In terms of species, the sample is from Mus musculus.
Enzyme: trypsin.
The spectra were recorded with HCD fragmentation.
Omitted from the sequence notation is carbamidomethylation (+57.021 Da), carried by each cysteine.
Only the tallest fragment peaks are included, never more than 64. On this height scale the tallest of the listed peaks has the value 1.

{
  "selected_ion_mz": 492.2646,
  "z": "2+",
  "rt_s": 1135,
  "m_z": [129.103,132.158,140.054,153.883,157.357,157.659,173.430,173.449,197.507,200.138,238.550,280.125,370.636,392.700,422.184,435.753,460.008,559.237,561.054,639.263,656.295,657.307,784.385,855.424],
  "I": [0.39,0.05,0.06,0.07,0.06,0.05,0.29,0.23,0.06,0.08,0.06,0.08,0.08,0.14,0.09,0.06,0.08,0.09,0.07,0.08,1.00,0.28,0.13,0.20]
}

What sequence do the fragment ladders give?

The precursor has m/z 492.2646 and charge 2+, which gives a neutral mass of 982.515 Da.

y fragments, read from the C-terminus, starting with one water and one proton (19.018):
y 422.184: +403.166 = a stretch of undetermined residues
y 559.237: +137.053 = H
y 656.295: +97.058 = P
y 784.385: +128.090 = K
y 855.424: +71.039 = A
Delta mass, final y ion to intact peptide (MH+): 128.10 = K

These steps get as far as KAKPH[gap 403.166], leaving the gaps open.

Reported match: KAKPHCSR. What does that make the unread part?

403.166: C(cam)SR, 403.164 by calculation
Calculated mass 982.513 Da; observed 982.515 Da.

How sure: 99%
Explained peaks:
| m/z | ion |
|---|---|
| 656.30 | y(5) |
| 855.42 | y(7) |
| 392.70 | y(6)²⁺ |
| 784.39 | y(6) |
| 559.24 | y(4) |
| 422.18 | y(3) |
| 200.14 | b(2) |
| 280.13 | y(4)²⁺ |
| 639.26 | y(5)-NH3 |